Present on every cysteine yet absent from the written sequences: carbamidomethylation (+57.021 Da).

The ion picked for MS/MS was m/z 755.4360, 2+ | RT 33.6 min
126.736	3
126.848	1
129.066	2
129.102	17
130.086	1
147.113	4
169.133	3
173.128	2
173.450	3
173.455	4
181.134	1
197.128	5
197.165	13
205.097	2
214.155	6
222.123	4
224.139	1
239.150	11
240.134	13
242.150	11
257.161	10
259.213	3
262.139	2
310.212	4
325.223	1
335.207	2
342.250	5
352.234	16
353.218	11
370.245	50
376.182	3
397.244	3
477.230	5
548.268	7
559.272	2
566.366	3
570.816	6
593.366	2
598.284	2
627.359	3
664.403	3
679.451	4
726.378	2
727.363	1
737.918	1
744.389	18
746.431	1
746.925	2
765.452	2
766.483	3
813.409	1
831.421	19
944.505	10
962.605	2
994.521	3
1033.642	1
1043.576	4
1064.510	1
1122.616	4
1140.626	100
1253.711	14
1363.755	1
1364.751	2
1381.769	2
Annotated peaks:
147.113  y1+
262.139  y2+
376.182  y3+
477.230  y4+
548.268  y5+
744.389  y7+
831.421  y8+
944.505  y9+
1043.576  y10+
1140.626  y11+
570.816  y11++
1253.711  y12+
627.359  y12++
1381.769  y13+
257.161  b2+
370.245  b3+
566.366  b5+
679.451  b6+
766.483  b7+
962.605  b9+
1033.642  b10+
1363.755  b13+
129.102  y1-H2O+
130.086  y1-NH3+
726.378  y7-H2O+
727.363  y7-NH3+
813.409  y8-H2O+
1122.616  y11-H2O+
1364.751  y13-NH3+
239.150  b2-H2O+
240.134  b2-NH3+
352.234  b3-H2O+
353.218  b3-NH3+
342.250  a3+
746.431  precursor-H2O++
746.925  precursor-NH3++
169.133  int. PV-CO
197.128  int. PV
214.155  int. QI-CO
242.150  int. QI
310.212  int. IPV
397.244  int. PVIS
593.366  int. PVISPV
598.284  int. PVATND
Best candidate: KQIPVISPVATNDK (0.99)
PTMs: none; Chemical formula: C67H116N18O21; Precursor mass error: +0.8 ppm; Cleavages seen: 12 of 13; Observed mass: 1508.857 Da; Order not shown by the fragments: P8-V9

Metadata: Species in the dataset: Sulfurospirillum multivorans and Sulfurospirillum cavolei NBRC 109482. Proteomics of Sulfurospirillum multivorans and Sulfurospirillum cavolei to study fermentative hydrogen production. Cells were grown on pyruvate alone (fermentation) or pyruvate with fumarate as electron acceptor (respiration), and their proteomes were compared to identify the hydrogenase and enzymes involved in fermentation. The sample: material: cells; extract: crude extract, short SDS gel cleanup. Enzymatic digestion was performed using trypsin. The instrument was Orbitrap Fusion, and the fragmentation method was HCD.